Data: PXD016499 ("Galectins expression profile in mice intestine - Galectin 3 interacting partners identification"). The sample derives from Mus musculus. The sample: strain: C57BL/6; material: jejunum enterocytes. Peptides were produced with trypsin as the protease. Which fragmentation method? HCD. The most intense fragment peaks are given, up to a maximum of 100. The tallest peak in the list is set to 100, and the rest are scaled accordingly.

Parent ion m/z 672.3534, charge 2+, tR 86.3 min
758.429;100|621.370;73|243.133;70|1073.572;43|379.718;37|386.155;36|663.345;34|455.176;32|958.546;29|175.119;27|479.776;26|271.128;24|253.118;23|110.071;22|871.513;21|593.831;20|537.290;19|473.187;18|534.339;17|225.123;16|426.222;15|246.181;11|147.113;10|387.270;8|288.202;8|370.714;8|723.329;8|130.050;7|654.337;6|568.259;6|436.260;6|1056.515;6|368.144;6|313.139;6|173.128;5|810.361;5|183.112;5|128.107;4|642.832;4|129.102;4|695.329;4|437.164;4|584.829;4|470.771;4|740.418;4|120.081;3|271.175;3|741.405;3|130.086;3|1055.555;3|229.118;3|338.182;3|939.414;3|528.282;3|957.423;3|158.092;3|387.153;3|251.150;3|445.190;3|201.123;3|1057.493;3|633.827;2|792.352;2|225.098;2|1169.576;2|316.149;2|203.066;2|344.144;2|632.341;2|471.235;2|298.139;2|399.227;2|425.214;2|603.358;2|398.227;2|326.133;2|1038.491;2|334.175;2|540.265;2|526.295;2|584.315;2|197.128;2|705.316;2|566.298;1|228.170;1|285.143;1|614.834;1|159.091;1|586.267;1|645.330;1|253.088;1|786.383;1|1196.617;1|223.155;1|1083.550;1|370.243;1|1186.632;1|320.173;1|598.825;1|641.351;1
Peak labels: immonium H (110.071), immonium F (120.081), a1 (130.050), y1-NH3 (158.092), internal SL-CO (173.128), y1 (175.119), internal SL-H2O (183.112), internal SL (201.123), internal DS (203.066), internal LH-CO (223.155), internal HS (225.098), internal LD (229.118), a2 (243.133), internal LH (251.150), b2-H2O (253.118), b2 (271.128), y2-NH3 (271.175), y2 (288.202), internal LDS-H2O (298.139), internal LDS (316.149), internal SLH-H2O (320.173), internal SFV (334.175), internal SLH (338.182), b3-H2O (368.144), y3-NH3 (370.243), y6-H2O++ (370.714), y6++ (379.718), b3 (386.155), y3 (387.270), internal SLHS (425.214), y7++ (436.260), a4 (445.190), b4-H2O (455.176), y8-H2O++ (470.771), internal HSFV (471.235), b4 (473.187), y8++ (479.776), y9-H2O++ (528.282), y4 (534.339), y9++ (537.290), b5-H2O (568.259), y10-H2O++ (584.829), b5 (586.267), y10++ (593.831), y5-H2O (603.358), y5 (621.370), parent-H2O++ (663.345), a6 (695.329), b6-H2O (705.316), b6 (723.329), y6-H2O (740.418), y6-NH3 (741.405), y6 (758.429), b7-H2O (792.352), b7 (810.361), y7 (871.513), b8-H2O (939.414), b8 (957.423), y8 (958.546), b9-H2O (1038.491), y9-H2O (1055.555), y9 (1073.572), b10 (1169.576)
Candidates:
* [+42.0106]-DLDSLHSFVLR (confidence 85%)
Elemental formula: C60H94N16O19
Calculated mass: 1342.6881 Da
Precursor mass error: +3.1 ppm
Explained intensity: 86%
Cleavages seen: 10 of 10
Protein match: Thioredoxin domain-containing protein 5 (Txndc5, Q91W90)
Protein positions: 401-411
Protein's organism: Mus musculus
Precursor neutral mass: 1342.692 Da
Order taken from the database: none